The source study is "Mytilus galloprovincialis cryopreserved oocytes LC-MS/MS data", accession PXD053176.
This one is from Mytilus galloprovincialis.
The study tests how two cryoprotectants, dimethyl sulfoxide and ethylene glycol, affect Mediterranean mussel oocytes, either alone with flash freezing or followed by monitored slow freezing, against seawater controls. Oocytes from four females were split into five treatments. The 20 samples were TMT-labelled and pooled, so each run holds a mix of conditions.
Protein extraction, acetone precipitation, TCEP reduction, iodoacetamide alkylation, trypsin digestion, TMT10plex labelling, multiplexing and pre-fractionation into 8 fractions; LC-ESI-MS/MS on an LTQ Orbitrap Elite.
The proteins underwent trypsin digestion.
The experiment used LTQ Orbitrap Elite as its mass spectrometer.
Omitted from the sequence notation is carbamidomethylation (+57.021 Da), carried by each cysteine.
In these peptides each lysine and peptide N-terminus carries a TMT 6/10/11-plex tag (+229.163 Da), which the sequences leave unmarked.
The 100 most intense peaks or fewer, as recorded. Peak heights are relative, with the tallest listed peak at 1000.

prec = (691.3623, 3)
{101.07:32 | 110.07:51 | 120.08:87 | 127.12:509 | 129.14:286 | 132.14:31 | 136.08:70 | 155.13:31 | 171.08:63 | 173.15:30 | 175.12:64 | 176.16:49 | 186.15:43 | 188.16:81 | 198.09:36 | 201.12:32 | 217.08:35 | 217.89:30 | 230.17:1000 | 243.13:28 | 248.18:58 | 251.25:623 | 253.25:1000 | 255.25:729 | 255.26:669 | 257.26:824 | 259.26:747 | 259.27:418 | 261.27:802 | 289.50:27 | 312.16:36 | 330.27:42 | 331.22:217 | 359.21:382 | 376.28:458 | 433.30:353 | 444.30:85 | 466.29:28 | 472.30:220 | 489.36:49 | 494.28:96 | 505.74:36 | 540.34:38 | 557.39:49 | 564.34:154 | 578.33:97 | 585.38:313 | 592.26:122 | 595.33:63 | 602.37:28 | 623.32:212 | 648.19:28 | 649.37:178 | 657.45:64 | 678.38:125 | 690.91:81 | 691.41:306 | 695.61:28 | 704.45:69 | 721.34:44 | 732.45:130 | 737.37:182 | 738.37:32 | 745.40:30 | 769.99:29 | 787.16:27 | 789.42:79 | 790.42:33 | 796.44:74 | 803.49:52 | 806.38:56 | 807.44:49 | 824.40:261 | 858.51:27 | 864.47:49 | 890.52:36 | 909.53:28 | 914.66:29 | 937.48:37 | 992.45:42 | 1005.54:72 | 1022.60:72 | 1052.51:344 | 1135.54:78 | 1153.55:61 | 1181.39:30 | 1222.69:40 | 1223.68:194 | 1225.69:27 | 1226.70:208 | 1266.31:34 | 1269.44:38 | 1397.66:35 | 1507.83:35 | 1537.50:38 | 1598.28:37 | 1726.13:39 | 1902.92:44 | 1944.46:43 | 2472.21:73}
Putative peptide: TYENSLDTIQNMGK (prob. 99%)
Calculated monoisotopic mass: 2071.0662 Da
Mass error: -0.5 ppm
Bond coverage: 12 of 13
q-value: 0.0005
Protein match: 26S proteasome regulatory subunit N6 (MGAL_10B067305, A0A8B6CCJ8)
Observed mass: 2071.065 Da
Order not shown by the fragments: I9-Q10
Explained peaks:
* 376.28 = y1
* 433.30 = y2
* 564.34 = y3
* 678.38 = y4
* 331.22 = b1
* 494.28 = b2
* 623.32 = b3
* 737.37 = b4
* 824.40 = b5
* 937.48 = b6
* 1052.51 = b7
* 1153.55 = b8
* 789.42 = y5-17
* 806.38 = b5-18
* 1135.54 = b8-18
* 466.29 = a2
* 595.33 = a3
* 101.07 = imm Q
* 136.08 = imm Y
* 230.17 = tag ion
* 127.12 = reporter
* 129.14 = reporter
* 738.37 = b4 isotope
* 790.42 = y5-17 isotope